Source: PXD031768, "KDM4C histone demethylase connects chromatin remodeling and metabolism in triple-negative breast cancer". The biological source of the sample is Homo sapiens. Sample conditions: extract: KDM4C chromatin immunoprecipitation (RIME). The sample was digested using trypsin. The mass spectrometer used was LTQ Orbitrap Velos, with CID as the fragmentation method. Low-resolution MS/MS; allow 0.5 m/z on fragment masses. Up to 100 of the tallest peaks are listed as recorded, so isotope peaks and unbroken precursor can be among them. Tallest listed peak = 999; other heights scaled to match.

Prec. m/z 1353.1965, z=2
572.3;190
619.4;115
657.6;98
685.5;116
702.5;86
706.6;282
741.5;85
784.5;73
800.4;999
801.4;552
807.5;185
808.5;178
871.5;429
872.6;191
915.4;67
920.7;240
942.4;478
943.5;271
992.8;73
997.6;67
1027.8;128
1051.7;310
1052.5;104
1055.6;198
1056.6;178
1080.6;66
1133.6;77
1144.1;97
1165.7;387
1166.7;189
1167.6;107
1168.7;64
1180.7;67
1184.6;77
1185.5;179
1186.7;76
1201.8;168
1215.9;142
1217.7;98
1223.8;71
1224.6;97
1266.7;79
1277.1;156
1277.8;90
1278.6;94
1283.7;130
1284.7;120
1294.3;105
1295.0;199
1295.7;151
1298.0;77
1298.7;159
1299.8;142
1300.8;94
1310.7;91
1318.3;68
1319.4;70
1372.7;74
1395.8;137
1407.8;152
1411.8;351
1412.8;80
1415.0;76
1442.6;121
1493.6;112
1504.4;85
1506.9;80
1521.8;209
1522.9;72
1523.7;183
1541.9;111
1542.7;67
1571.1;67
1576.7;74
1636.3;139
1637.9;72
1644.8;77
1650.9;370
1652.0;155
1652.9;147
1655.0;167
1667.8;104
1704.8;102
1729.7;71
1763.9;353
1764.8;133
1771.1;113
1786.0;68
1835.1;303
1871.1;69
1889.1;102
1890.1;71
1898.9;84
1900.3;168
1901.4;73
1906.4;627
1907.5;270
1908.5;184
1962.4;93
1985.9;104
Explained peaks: 619.4 = y3 +ENK[TMT6plex]; 706.6 = y4 +S; 807.5 = y5 +T; 920.7 = y6 +L; 1051.7 = y7 +M; 1165.7 = y8 +N; 1407.8 = y10 +IE; 1521.8 = y11 +N; 1650.9 = y12 +E; 1763.9 = y13 +I; 1835.1 = y14 +A; 1906.4 = y15 +A; 572.3 = b3 +[TMT6plex]-NNN; 685.5 = b4 +I; 800.4 = b5 +D; 871.5 = b6 +A; 942.4 = b7 +A; 1055.6 = b8 +I; 1184.6 = b9 +E; 1298.7 = b10 +N; 1411.8 = b11 +I; 1655.0 = b13 +EN; 1786.0 = b14 +M; 1898.9 = b15 +L; 1889.1 = y15-NH3; 1523.7 = b12-NH3; 1637.9 = b13-NH3; 657.6 = a4; 1871.1 = a15; 801.4 = b5 13C; 872.6 = b6 13C; 943.5 = b7 13C; 1052.5 = y7 13C; 1299.8 = b10 13C; 1412.8 = b11 13C; 1652.0 = y12 13C; 1764.8 = y13 13C; 1890.1 = y15-NH3 13C; 1907.5 = y15 13C
Call: [TMT6plex]-NNNIDAAIENIENMLTSENK[TMT6plex]
Estimated confidence: secure, 99%
PTMs: a TMT 6/10/11-plex tag on the N-terminus and a TMT 6/10/11-plex tag on K20; Precursor error: +1.5 ppm; Bond coverage: 15 of 19; Protein's organism: Homo sapiens; Measured neutral mass: 2704.378 Da